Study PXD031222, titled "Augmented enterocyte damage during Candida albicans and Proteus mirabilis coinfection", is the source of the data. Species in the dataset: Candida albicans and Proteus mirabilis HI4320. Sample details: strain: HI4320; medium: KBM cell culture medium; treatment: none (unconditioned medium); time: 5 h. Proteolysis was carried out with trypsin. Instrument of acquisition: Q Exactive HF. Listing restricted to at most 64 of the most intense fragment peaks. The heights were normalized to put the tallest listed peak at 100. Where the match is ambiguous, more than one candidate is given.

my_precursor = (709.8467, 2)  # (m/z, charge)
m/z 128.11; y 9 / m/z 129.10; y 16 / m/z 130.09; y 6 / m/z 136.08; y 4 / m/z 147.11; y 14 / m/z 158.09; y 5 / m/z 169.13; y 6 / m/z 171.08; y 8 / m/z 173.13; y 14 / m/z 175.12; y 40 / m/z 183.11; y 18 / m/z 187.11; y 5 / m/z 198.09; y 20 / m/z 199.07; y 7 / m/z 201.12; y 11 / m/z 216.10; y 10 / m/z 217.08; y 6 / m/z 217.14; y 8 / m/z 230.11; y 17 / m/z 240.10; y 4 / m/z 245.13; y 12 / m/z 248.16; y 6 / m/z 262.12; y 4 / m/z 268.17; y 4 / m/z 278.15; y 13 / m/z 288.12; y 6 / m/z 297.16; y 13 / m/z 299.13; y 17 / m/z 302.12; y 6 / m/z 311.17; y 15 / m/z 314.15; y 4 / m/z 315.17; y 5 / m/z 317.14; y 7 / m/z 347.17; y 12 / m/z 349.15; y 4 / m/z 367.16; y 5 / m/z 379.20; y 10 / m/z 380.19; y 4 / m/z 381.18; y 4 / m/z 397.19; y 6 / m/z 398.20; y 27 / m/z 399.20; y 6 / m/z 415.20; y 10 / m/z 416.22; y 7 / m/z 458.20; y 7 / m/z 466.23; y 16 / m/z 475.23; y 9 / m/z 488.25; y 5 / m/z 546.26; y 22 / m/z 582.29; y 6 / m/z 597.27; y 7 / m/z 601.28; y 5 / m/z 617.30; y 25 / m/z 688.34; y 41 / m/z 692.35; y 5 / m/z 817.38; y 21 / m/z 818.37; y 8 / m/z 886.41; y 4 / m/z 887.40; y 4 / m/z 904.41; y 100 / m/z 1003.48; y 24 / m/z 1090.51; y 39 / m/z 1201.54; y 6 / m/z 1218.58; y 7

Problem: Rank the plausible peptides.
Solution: {"VTQSVSEAAAQGDR": "secure, 99%"}

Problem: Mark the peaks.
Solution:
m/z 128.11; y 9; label n/a / m/z 129.10; y 16; label n/a / m/z 130.09; y 6; label n/a / m/z 136.08; y 4; label n/a / m/z 147.11; y 14; label n/a / m/z 158.09; y 5; label y1-NH3 / m/z 169.13; y 6; label n/a / m/z 171.08; y 8; label n/a / m/z 173.13; y 14; label a2 / m/z 175.12; y 40; label y1 / m/z 183.11; y 18; label b2-H2O / m/z 187.11; y 5; label int(SV) / m/z 198.09; y 20; label int(QS-H2O) / m/z 199.07; y 7; label int(SE-H2O) / m/z 201.12; y 11; label b2 / m/z 216.10; y 10; label int(QS) / m/z 217.08; y 6; label int(SE) / m/z 217.14; y 8; label n/a / m/z 230.11; y 17; label int(TQ) / m/z 240.10; y 4; label n/a / m/z 245.13; y 12; label n/a / m/z 248.16; y 6; label n/a / m/z 262.12; y 4; label n/a / m/z 268.17; y 4; label n/a / m/z 278.15; y 13; label n/a / m/z 288.12; y 6; label int(SEA) / m/z 297.16; y 13; label int(QSV-H2O) / m/z 299.13; y 17; label int(TQS-H2O) / m/z 302.12; y 6; label n/a / m/z 311.17; y 15; label b3-H2O / m/z 314.15; y 4; label n/a / m/z 315.17; y 5; label int(QSV) / m/z 317.14; y 7; label int(TQS) / m/z 347.17; y 12; label y3 / m/z 349.15; y 4; label n/a / m/z 367.16; y 5; label n/a / m/z 379.20; y 10; label n/a / m/z 380.19; y 4; label n/a / m/z 381.18; y 4; label n/a / m/z 397.19; y 6; label n/a / m/z 398.20; y 27; label b4-H2O / m/z 399.20; y 6; label n/a / m/z 415.20; y 10; label n/a / m/z 416.22; y 7; label b4 / m/z 458.20; y 7; label y4-NH3 / m/z 466.23; y 16; label n/a / m/z 475.23; y 9; label y4 / m/z 488.25; y 5; label n/a / m/z 546.26; y 22; label y5 / m/z 582.29; y 6; label n/a / m/z 597.27; y 7; label n/a / m/z 601.28; y 5; label n/a / m/z 617.30; y 25; label y6 / m/z 688.34; y 41; label y7 / m/z 692.35; y 5; label n/a / m/z 817.38; y 21; label y8 / m/z 818.37; y 8; label n/a / m/z 886.41; y 4; label y9-H2O / m/z 887.40; y 4; label n/a / m/z 904.41; y 100; label y9 / m/z 1003.48; y 24; label y10 / m/z 1090.51; y 39; label y11 / m/z 1201.54; y 6; label y12-NH3 / m/z 1218.58; y 7; label y12

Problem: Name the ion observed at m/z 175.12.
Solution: Ion: y1. m/z: 175.12. Corresponds to the last residue (R), charge 1+.